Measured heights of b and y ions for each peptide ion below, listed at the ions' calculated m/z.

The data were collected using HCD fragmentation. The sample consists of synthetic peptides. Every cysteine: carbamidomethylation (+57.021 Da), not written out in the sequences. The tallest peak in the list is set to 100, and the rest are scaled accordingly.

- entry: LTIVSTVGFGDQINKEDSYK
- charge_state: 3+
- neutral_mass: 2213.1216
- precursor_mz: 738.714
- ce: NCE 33
(147.11,27) (y1)
(199.11,1) (y3²⁺)
(215.14,100) (b2)
(310.18,20) (y2)
(328.22,19) (b3)
(397.21,35) (y3)
(427.29,11) (b4)
(512.24,21) (y4)
(514.32,2) (b5)
(562.78,7) (y9²⁺)
(620.30,5) (y10²⁺)
(641.28,18) (y5)
(648.81,22) (y11²⁺)
(722.34,24) (y12²⁺)
(750.85,85) (y13²⁺)
(769.37,13) (y6)
(800.39,39) (y14²⁺)
(850.91,22) (y15²⁺)
(883.42,34) (y7)
(894.43,81) (y16²⁺)
(943.96,39) (y17²⁺)
(996.50,16) (y8)
(1000.50,15) (y18²⁺)
(1051.03,4) (y19²⁺)
(1124.56,14) (y9)
(1239.59,8) (y10)
(1296.61,38) (y11)
(1443.68,12) (y12)
(1500.70,35) (y13)
(1599.76,5) (y14)
(1787.84,3) (y16)

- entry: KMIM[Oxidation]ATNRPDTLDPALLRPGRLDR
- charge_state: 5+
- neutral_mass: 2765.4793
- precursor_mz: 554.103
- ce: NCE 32
(175.12,26) (y1)
(260.14,3) (b2)
(290.15,1) (y2)
(328.20,1) (y8³⁺)
(357.21,1) (y6²⁺)
(373.23,3) (b3)
(403.23,2) (y3)
(421.93,100) (y11³⁺)
(460.27,2) (y12³⁺)
(481.75,1) (b8²⁺)
(530.28,1) (b9²⁺)
(531.65,4) (y14³⁺)
(587.79,10) (b10²⁺)
(591.30,2) (b5)
(602.34,3) (y16³⁺)
(632.39,9) (y11²⁺)
(685.37,2) (b18³⁺)
(692.39,2) (y18³⁺)
(694.85,1) (b12²⁺)
(726.07,3) (y19³⁺)
(749.75,6) (y20³⁺)
(752.37,14) (b13²⁺)
(798.76,6) (y21³⁺)

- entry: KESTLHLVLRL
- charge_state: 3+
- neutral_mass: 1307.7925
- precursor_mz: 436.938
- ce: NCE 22
(132.10,7) (y1)
(288.20,3) (y2)
(307.22,7) (y5²⁺)
(348.69,67) (b6²⁺)
(375.75,24) (y6²⁺)
(401.29,19) (y3)
(405.23,30) (b7²⁺)
(432.29,2) (y7²⁺)
(454.76,9) (b8²⁺)
(482.82,3) (y8²⁺)
(500.36,51) (y4)
(526.33,46) (y9²⁺)
(559.31,22) (b5)
(590.86,100) (y10²⁺)
(613.44,58) (y5)
(696.37,14) (b6)
(750.50,5) (y6)

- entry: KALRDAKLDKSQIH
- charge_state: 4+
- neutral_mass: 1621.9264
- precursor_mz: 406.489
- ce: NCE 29
(156.08,90) (y1)
(200.14,2) (b2)
(242.63,4) (y4²⁺)
(243.13,1) (y6³⁺)
(269.16,17) (y2)
(292.68,2) (b5²⁺)
(306.68,10) (y5²⁺)
(313.22,1) (b3)
(323.52,1) (y8³⁺)
(328.20,4) (b6²⁺)
(337.87,2) (b9³⁺)
(347.20,16) (y9³⁺)
(364.19,6) (y6²⁺)
(380.57,3) (b10³⁺)
(392.25,4) (b7²⁺)
(397.22,5) (y3)
(409.58,2) (b11³⁺)
(420.73,11) (y7²⁺)
(437.58,1) (y11³⁺)
(448.79,2) (b8²⁺)
(475.27,24) (y12³⁺)
(484.25,27) (y4)
(484.78,4) (y8²⁺)
(489.96,1) (b13³⁺)
(498.95,100) (y13³⁺)
(506.30,27) (b9²⁺)
(520.30,8) (y9²⁺)
(570.35,3) (b10²⁺)
(577.81,1) (y10²⁺)
(584.35,10) (b5)
(612.35,9) (y5)
(655.39,16) (b6)
(677.89,2) (b12²⁺)
(727.37,7) (y6)
(783.48,1) (b7)
(840.46,3) (y7)
(1011.59,1) (b9)

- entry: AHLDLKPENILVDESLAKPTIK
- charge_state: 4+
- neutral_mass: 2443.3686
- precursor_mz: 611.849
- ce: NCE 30
(147.11,33) (y1)
(209.10,11) (b2)
(322.19,41) (b3)
(329.22,9) (y6²⁺)
(385.76,6) (y7²⁺)
(429.28,21) (y8²⁺)
(437.21,5) (b4)
(458.30,30) (y4)
(493.80,16) (y9²⁺)
(550.30,32) (b5)
(551.31,16) (y10²⁺)
(566.31,100) (b10²⁺)
(586.39,19) (y5)
(600.85,16) (y11²⁺)
(622.85,12) (b11²⁺)
(632.37,15) (y17³⁺)
(657.43,42) (y6)
(672.39,14) (b12²⁺)
(708.40,34) (y19³⁺)
(729.90,18) (b13²⁺)
(770.51,11) (y7)
(794.42,14) (b14²⁺)
(837.94,13) (b15²⁺)
(1101.61,13) (y10)

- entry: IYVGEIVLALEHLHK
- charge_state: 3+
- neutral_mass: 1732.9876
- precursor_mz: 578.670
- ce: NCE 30
(147.11,9) (y1)
(277.15,49) (b2)
(284.17,7) (y2)
(530.32,8) (y9²⁺)
(534.31,10) (y4)
(562.29,7) (b5)
(663.36,13) (y5)
(679.89,52) (y12²⁺)
(729.43,100) (y13²⁺)
(776.44,20) (y6)
(810.96,40) (y14²⁺)
(847.48,33) (y7)
(960.56,36) (y8)
(1059.63,20) (y9)

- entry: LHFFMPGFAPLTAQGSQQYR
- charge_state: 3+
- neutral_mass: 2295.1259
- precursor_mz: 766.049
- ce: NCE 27
(175.12,14) (y1)
(251.15,19) (b2)
(338.18,11) (y2)
(398.22,8) (b3)
(433.71,11) (y7²⁺)
(466.24,10) (y3)
(489.24,22) (b8²⁺)
(524.76,26) (b9²⁺)
(545.29,11) (b4)
(573.28,15) (b10²⁺)
(576.29,7) (y10²⁺)
(594.30,10) (y4)
(624.82,87) (y11²⁺)
(676.33,44) (b5)
(680.35,9) (b12²⁺)
(681.33,21) (y5)
(738.35,100) (y6)
(830.40,19) (b7)
(866.41,72) (y7)
(937.45,52) (y8)
(977.47,25) (b8)
(1038.50,57) (y9)
(1048.51,94) (b9)
(1151.58,29) (y10)
(1248.63,30) (y11)
(1258.64,10) (b11)

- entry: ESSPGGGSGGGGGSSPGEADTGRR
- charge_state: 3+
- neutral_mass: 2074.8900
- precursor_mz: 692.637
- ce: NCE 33
(175.12,9) (y1)
(245.15,13) (y4²⁺)
(479.74,9) (y9²⁺)
(489.29,8) (y4)
(652.30,15) (y14²⁺)
(680.81,26) (y15²⁺)
(709.32,50) (y16²⁺)
(752.84,20) (y17²⁺)
(781.35,39) (y18²⁺)
(809.86,69) (y19²⁺)
(838.37,97) (y20²⁺)
(886.90,100) (y21²⁺)
(930.41,20) (y22²⁺)
(1045.50,9) (y10)

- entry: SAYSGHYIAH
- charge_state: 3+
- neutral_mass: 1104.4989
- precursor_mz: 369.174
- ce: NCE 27
(156.08,100) (y1)
(159.08,28) (b2)
(227.11,21) (y2)
(302.13,1) (b6²⁺)
(320.66,17) (y5²⁺)
(340.20,9) (y3)
(349.17,11) (y6²⁺)
(392.69,26) (y7²⁺)
(474.22,9) (y8²⁺)
(475.72,4) (b9²⁺)
(503.26,18) (y4)
(509.74,1) (y9²⁺)
(640.32,3) (y5)
(697.34,5) (y6)
(784.37,8) (y7)

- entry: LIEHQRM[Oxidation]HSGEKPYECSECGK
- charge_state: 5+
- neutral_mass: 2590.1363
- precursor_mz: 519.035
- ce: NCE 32
(147.11,21) (y1)
(182.59,2) (y3²⁺)
(204.13,40) (y2)
(227.18,40) (b2)
(290.62,6) (y5²⁺)
(354.52,5) (b8³⁺)
(364.16,100) (y3)
(370.64,16) (y6²⁺)
(383.53,6) (b9³⁺)
(445.55,4) (b11³⁺)
(493.21,43) (y4)
(531.27,16) (b8²⁺)
(556.56,7) (y14³⁺)
(565.22,25) (y9²⁺)
(574.79,4) (b9²⁺)
(580.24,95) (y5)
(617.97,20) (b15³⁺)
(629.27,6) (y10²⁺)
(657.61,7) (y16³⁺)
(667.82,14) (b11²⁺)
(671.31,14) (b16³⁺)
(700.30,29) (y17³⁺)
(722.30,22) (y12²⁺)
(731.86,7) (b12²⁺)
(740.27,53) (y6)
(745.98,16) (y18³⁺)
(765.81,23) (y13²⁺)
(789.00,7) (y19³⁺)
(869.31,18) (y7)
(1032.38,6) (y8)
(1129.43,13) (y9)

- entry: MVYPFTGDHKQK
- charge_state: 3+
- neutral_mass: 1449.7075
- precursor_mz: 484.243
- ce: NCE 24
(147.11,7) (y1)
(231.12,22) (b2)
(270.67,1) (y4²⁺)
(394.18,4) (b3)
(480.75,4) (y8²⁺)
(529.27,54) (y9²⁺)
(540.33,3) (y4)
(610.81,100) (y10²⁺)
(660.34,21) (y11²⁺)
(813.42,4) (y7)
(960.49,3) (y8)
(1057.54,3) (y9)

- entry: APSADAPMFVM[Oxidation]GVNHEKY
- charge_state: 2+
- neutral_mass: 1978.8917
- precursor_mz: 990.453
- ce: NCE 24
(169.10,9) (b2)
(256.13,12) (b3)
(310.18,18) (y2)
(327.17,13) (b4)
(439.22,9) (y3)
(442.19,73) (b5)
(513.23,95) (b6)
(576.28,16) (y4)
(610.28,3) (b7)
(690.32,26) (y5)
(734.34,29) (y12²⁺)
(741.32,13) (b8)
(769.86,39) (y13²⁺)
(771.35,4) (b15²⁺)
(827.37,9) (y14²⁺)
(835.87,14) (b16²⁺)
(846.41,20) (y7)
(862.89,21) (y15²⁺)
(888.39,14) (b9)
(899.92,67) (b17²⁺)
(906.41,38) (y16²⁺)
(954.93,41) (y17²⁺)
(987.46,22) (b10)
(993.45,25) (y8)
(1092.51,18) (y9)
(1134.50,8) (b11)
(1239.58,16) (y10)
(1290.59,8) (b13)
(1370.62,9) (y11)
(1404.63,10) (b14)
(1467.68,100) (y12)
(1538.71,27) (y13)
(1541.69,5) (b15)
(1653.74,10) (y14)
(1670.73,5) (b16)
(1811.81,4) (y16)

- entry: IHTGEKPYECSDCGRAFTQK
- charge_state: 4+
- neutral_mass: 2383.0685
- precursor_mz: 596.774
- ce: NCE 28
(147.11,5) (y1)
(251.15,38) (b2)
(275.17,1) (y2)
(352.20,5) (b3)
(382.21,1) (b7²⁺)
(463.74,1) (b8²⁺)
(484.24,11) (y8²⁺)
(528.26,1) (b9²⁺)
(538.26,2) (b5)
(573.58,10) (y14³⁺)
(585.27,3) (y10²⁺)
(616.28,3) (y15³⁺)
(665.29,6) (y11²⁺)
(678.30,13) (y17³⁺)
(703.98,3) (b18³⁺)
(709.31,5) (b12²⁺)
(711.98,100) (y18³⁺)
(729.81,6) (y12²⁺)
(746.66,2) (b19³⁺)
(757.67,5) (y19³⁺)
(811.34,3) (y13²⁺)
(859.87,15) (y14²⁺)
(931.40,2) (b16²⁺)